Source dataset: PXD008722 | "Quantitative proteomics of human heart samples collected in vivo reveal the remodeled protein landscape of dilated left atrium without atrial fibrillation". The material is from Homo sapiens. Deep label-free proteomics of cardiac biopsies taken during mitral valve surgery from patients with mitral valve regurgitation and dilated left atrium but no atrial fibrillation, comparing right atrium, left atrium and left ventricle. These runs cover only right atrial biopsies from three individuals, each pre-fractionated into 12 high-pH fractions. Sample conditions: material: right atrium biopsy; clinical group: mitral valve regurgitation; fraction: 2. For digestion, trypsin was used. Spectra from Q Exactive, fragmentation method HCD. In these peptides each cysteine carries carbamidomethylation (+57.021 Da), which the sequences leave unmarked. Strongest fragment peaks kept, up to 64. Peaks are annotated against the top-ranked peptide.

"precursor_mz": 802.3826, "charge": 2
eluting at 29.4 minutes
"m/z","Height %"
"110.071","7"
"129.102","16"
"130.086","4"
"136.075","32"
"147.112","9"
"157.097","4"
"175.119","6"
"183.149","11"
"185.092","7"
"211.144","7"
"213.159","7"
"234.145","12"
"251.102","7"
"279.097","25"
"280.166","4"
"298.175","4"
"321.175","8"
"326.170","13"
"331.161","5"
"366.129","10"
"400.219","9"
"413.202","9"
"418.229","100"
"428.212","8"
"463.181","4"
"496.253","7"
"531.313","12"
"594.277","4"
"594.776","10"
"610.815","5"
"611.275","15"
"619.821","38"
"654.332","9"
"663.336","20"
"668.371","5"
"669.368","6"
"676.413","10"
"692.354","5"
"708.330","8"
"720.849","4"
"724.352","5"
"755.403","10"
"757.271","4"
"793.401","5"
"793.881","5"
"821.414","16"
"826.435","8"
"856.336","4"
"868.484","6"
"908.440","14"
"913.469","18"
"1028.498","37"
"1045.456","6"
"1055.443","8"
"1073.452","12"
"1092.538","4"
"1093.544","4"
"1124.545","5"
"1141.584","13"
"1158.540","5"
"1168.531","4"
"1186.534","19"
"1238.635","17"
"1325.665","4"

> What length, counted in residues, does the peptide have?
A total of 15 residues.

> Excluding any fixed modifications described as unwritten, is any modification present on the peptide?
Yes. Reportable: deamidation on N6.

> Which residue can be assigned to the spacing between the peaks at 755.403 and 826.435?
The match is alanine (A): gap 71.032, residue mass 71.037.

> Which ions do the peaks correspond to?
147.112 -> y_1 | 234.145 -> y_2 | 321.175 -> y_3 | 418.229 -> y_4 | 531.313 -> y_5 | 668.371 -> y_6 | 755.403 -> y_7 | 826.435 -> y_8 | 913.469 -> y_9 | 1028.498 -> y_10 | 1141.584 -> y_11 | 1238.635 -> y_12 | 619.821 -> y_12++ | 1325.665 -> y_13 | 663.336 -> y_13++ | 720.849 -> y_14++ | 279.097 -> b_2 | 366.129 -> b_3 | 463.181 -> b_4 | 1073.452 -> b_10 | 1186.534 -> b_11 | 129.102 -> y_1-H2O | 130.086 -> y_1-NH3 | 400.219 -> y_4-H2O | 610.815 -> y_12-H2O++ | 654.332 -> y_13-H2O++ | 1055.443 -> b_10-H2O | 1168.531 -> b_11-H2O | 251.102 -> a_2 | 1045.456 -> a_10 | 1158.540 -> a_11 | 157.097 -> internal SP-CO | 183.149 -> internal PI-CO | 185.092 -> internal SP | 211.144 -> internal PI | 280.166 -> internal SPI-H2O | 298.175 -> internal SPI | 326.170 -> internal PIN(deam) | 413.202 -> internal DSPI | 110.071 -> imm. H | 136.075 -> imm. Y

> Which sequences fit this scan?
YDSPIN(deam)SASHIPSSK [99%]

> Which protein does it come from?
Actin-binding LIM protein 1 (ABLIM1, O14639), residues 638 to 652.

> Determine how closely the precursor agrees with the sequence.
Taking 802.3836 as the calculated m/z, the error equals -1.2 ppm.